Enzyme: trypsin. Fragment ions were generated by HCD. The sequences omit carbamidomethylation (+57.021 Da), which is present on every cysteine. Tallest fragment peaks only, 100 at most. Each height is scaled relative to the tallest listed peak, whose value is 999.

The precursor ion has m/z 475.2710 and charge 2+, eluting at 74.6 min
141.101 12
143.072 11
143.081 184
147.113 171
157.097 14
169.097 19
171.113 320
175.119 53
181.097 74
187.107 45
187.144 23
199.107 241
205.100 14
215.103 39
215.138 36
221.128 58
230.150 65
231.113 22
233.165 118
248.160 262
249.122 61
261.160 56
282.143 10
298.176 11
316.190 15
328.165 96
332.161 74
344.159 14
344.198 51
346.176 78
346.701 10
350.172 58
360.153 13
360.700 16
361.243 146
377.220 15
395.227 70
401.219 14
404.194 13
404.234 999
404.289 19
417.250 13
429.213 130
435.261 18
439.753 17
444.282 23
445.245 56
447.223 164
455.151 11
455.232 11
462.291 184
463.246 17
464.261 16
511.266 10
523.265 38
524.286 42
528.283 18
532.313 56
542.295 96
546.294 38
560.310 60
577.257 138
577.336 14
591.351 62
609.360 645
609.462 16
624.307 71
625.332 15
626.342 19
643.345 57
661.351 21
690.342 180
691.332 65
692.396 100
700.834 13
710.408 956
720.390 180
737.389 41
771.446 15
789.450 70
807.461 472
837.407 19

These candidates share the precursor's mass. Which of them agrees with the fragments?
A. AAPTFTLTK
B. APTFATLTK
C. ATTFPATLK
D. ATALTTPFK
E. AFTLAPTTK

Answer: A, AAPTFTLTK.

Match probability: 0.99
Peaks accounted for:
141.101,int AP-CO
143.081,b2
147.113,y1
169.097,int AP
171.113,int PT-CO
181.097,int PT-H2O
187.144,int TL-CO
199.107,int PT
215.138,int TL
221.128,int TF-CO
230.150,y2-H2O
231.113,int TF-H2O
248.160,y2
249.122,int TF
328.165,int PTF-H2O
332.161,int TFT-H2O
346.176,int PTF
346.701,y6-H2O 2+
350.172,int TFT
361.243,y3
395.227,y7-H2O 2+
404.234,y7 2+
439.753,y8 2+
444.282,y4-H2O
447.223,int PTFT
462.291,y4
560.310,int PTFTL
591.351,y5-H2O
609.360,y5
692.396,y6-H2O
710.408,y6
789.450,y7-H2O
807.461,y7
Likely also present: LFISEADR (2+), giving y1 175.119, b2 261.160, y5 577.257, b6 661.351, y6 690.342, y7 837.407